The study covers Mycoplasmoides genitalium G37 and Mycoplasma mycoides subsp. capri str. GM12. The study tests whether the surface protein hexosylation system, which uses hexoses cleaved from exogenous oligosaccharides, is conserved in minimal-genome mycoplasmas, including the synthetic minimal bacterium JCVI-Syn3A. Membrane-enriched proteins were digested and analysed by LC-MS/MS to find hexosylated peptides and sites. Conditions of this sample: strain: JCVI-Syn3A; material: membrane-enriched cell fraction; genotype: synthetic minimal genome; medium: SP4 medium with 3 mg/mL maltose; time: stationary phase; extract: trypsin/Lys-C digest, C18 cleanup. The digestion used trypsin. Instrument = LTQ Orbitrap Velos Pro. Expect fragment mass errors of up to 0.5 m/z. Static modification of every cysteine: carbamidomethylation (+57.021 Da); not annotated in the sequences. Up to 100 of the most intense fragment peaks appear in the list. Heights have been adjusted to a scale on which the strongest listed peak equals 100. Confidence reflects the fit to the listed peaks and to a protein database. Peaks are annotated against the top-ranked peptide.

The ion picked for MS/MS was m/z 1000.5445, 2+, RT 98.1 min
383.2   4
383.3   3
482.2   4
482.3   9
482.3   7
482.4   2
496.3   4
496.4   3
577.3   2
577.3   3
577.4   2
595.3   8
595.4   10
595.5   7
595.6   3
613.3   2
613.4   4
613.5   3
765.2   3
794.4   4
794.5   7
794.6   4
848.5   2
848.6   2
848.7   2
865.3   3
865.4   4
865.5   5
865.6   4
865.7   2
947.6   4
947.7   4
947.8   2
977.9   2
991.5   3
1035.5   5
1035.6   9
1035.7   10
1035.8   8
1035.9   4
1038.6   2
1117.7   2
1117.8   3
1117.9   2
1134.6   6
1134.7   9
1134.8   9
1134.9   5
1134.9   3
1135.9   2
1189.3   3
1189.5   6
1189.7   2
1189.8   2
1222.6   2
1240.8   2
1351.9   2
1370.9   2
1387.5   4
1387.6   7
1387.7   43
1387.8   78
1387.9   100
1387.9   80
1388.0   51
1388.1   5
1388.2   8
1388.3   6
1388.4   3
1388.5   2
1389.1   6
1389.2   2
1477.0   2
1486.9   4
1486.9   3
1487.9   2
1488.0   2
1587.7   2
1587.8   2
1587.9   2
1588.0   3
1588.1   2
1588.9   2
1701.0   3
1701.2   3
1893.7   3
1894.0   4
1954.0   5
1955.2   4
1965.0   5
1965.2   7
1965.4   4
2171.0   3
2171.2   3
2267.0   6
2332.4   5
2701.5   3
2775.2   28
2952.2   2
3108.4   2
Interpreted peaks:
496.3,b(5)-H2O
595.4,b(6)-H2O
613.4,b(6)
794.5,y(7)
865.5,y(8)
947.7,b(10)-H2O
1035.7,y(10)
1134.7,y(11)
1370.9,y(14)-NH3
1387.9,y(14)
1486.9,y(15)
1588.0,y(16)
1701.2,y(17)
Assignment: EAVITVPGVVGLANFSANNK
Reliability: fairly confident
Formula: C89H146N24O28
Theoretical neutral mass: 1999.0738 Da
Precursor mass error: +0.3 ppm
Share of listed intensity explained: 22%
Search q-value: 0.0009
Source protein: Asp23 family protein (TS59_0529, A0AAE2EIZ9)
Position in protein: 14-33
Observed mass: 1999.074 Da
Residues the ladder does not order: E1-V3, P7-V9, G11-L12, N14-K20